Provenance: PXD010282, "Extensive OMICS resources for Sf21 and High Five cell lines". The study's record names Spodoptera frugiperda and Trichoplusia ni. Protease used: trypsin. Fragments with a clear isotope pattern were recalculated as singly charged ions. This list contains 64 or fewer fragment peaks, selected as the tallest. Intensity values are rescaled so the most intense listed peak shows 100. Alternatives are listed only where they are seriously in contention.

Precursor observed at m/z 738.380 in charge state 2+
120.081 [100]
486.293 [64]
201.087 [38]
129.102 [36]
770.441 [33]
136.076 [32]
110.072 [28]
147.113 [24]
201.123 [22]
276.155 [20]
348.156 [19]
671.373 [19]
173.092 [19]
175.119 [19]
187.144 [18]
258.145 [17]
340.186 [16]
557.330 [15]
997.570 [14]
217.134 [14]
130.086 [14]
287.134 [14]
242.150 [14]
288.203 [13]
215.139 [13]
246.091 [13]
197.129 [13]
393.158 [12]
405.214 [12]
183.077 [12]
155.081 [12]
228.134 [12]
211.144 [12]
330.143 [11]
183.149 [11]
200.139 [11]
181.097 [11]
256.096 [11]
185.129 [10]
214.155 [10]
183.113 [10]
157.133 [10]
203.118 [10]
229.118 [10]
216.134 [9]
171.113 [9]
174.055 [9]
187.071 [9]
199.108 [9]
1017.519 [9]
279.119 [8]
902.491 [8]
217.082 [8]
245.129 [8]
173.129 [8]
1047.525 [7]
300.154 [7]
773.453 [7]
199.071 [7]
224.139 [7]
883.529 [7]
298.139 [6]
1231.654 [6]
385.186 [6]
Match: EAFMNIVNAPIEK
P(correct): 0.99
Calculated mass: 1474.7490 Da
Intensity explained: 55%
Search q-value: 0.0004
Source protein: SFRICE_006843 (SFRICE_006843, A0A2H1WHA2)
Matched peaks: immonium F = 120.081 | y1-H2O = 129.102 | y1-NH3 = 130.086 | y1 = 147.113 | a2 = 173.092 | b2-H2O = 183.077 | internal-PI-CO = 183.149 | internal-NI-CO = 200.139 | b2 = 201.087 | internal-PI = 211.144 | internal-NI = 228.134 | internal-MN = 246.091 | y2-H2O = 258.145 | y2 = 276.155 | b3-H2O = 330.143 | internal-PIE = 340.186 | b3 = 348.156 | internal-FMN = 393.158 | y4 = 486.293 | y5 = 557.330 | y6 = 671.373 | y7 = 770.441 | y8 = 883.529 | y9 = 997.570